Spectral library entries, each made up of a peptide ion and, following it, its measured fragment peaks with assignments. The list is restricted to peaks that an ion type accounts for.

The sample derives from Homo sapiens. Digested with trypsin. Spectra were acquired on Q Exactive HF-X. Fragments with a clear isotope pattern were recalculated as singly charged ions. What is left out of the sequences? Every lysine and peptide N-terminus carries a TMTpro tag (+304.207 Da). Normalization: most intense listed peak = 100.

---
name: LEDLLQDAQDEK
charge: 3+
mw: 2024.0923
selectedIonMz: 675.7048
peak_list:
  - {mz: 159.0769, intensity: 4, ion: "internal DA-CO"}
  - {mz: 187.0716, intensity: 5, ion: "internal DA"}
  - {mz: 200.1033, intensity: 3, ion: "internal AQ"}
  - {mz: 242.1502, intensity: 5, ion: "internal LQ"}
  - {mz: 244.0928, intensity: 18, ion: "internal QD"}
  - {mz: 281.6794, intensity: 3, ion: "y2-H2O²⁺"}
  - {mz: 305.2139, intensity: 18, ion: "intact tag"}
  - {mz: 315.1301, intensity: 6, ion: "internal QDA"}
  - {mz: 357.1765, intensity: 5, ion: "internal LQD"}
  - {mz: 403.2209, intensity: 4, ion: "y4-H2O²⁺"}
  - {mz: 403.7254, intensity: 4, ion: "y4-H2O²⁺ M+1"}
  - {mz: 418.2989, intensity: 13, ion: "b1"}
  - {mz: 451.3201, intensity: 31, ion: "y1"}
  - {mz: 547.3414, intensity: 6, ion: "b2"}
  - {mz: 562.3525, intensity: 8, ion: "y2-H2O"}
  - {mz: 580.3640, intensity: 19, ion: "y2"}
  - {mz: 662.3684, intensity: 100, ion: "b3"}
  - {mz: 695.3909, intensity: 33, ion: "y3"}
  - {mz: 747.4566, intensity: 6, ion: "a4"}
  - {mz: 757.4418, intensity: 3, ion: "b4-H2O"}
  - {mz: 775.4523, intensity: 91, ion: "b4"}
  - {mz: 806.4233, intensity: 12, ion: "y4-NH3"}
  - {mz: 823.4470, intensity: 9, ion: "y4"}
  - {mz: 888.5377, intensity: 33, ion: "b5"}
Confidence: very high, 99%

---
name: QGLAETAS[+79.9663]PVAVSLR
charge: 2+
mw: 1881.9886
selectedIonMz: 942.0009
peak_list:
  - {mz: 112.0874, intensity: 5, ion: "imm(R-NH3)"}
  - {mz: 158.0926, intensity: 7, ion: "y1-NH3"}
  - {mz: 175.1192, intensity: 46, ion: "y1"}
  - {mz: 268.1655, intensity: 4, ion: "internal PVA"}
  - {mz: 288.2035, intensity: 6, ion: "y2"}
  - {mz: 305.2144, intensity: 27, ion: "intact tag"}
  - {mz: 358.2090, intensity: 4, ion: "y3-NH3"}
  - {mz: 375.2349, intensity: 14, ion: "y3"}
  - {mz: 405.2784, intensity: 12, ion: "a1"}
  - {mz: 433.2737, intensity: 38, ion: "b1"}
  - {mz: 474.3037, intensity: 13, ion: "y4"}
  - {mz: 490.2956, intensity: 16, ion: "b2"}
  - {mz: 545.3410, intensity: 23, ion: "y5"}
  - {mz: 575.3852, intensity: 11, ion: "a3"}
  - {mz: 603.3808, intensity: 23, ion: "b3"}
  - {mz: 674.4157, intensity: 19, ion: "b4"}
  - {mz: 741.4627, intensity: 100, ion: "y7"}
  - {mz: 803.4582, intensity: 23, ion: "b5"}
  - {mz: 881.5206, intensity: 9, ion: "y9-H3PO4"}
  - {mz: 886.4927, intensity: 5, ion: "b6-H2O"}
  - {mz: 904.5059, intensity: 14, ion: "b6"}
  - {mz: 933.4976, intensity: 3, ion: "precursor-NH3²⁺"}
  - {mz: 975.5473, intensity: 5, ion: "b7"}
  - {mz: 982.5684, intensity: 8, ion: "y10-H3PO4"}
  - {mz: 983.5747, intensity: 9, ion: "y10-H3PO4 M+1"}
  - {mz: 1044.5677, intensity: 32, ion: "b8-H3PO4"}
  - {mz: 1111.6095, intensity: 9, ion: "y11-H3PO4"}
  - {mz: 1141.6182, intensity: 4, ion: "b9-H3PO4"}
  - {mz: 1295.7303, intensity: 8, ion: "y13-H3PO4"}
Confidence: very high, 99%